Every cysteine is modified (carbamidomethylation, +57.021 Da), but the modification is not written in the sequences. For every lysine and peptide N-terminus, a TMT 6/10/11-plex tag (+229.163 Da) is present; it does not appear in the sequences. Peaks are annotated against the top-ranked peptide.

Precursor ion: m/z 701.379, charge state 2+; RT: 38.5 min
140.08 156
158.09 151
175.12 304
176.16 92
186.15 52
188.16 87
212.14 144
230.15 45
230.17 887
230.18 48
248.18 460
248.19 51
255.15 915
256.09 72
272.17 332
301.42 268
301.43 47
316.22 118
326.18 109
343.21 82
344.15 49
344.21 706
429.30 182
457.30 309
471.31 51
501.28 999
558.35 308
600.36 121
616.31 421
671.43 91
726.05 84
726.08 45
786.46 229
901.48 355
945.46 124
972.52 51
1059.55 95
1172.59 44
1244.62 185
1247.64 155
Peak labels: {"501.28": "y5", "255.15": "y2-NH3", "230.17": "whole tag", "344.21": "b1", "616.31": "y6", "901.48": "b6", "272.17": "y2", "457.30": "b2", "558.35": "b3", "175.12": "y1", "786.46": "b5", "429.30": "a2", "158.09": "y1-NH3", "945.46": "y9", "316.22": "a1", "326.18": "y3-NH3", "1059.55": "b8", "671.43": "b4", "343.21": "y3", "972.52": "b7", "344.15": "int. LDD"}
What it could be:
* NITLDDASAPR (very strong)
PTMs: only the fixed ones
Monoisotopic mass: 1400.7462 Da
Share of listed intensity explained: 76%
Backbone bonds with an ion: 10 of 10
Measured neutral mass: 1400.743 Da

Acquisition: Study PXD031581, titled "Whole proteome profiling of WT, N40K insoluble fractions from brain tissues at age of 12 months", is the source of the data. Species: Mus musculus. Recorded for this sample: run type: fraction series; material: hippocampus; time: 12 months of age; extract: RIPA-insoluble fraction (8 M urea, 2% SDS); tmt mix: wild type and N40K transgenic; fraction: 35. Enzyme used for proteolysis: trypsin. Mass spectrometer: Q Exactive HF. Fragmentation method: HCD.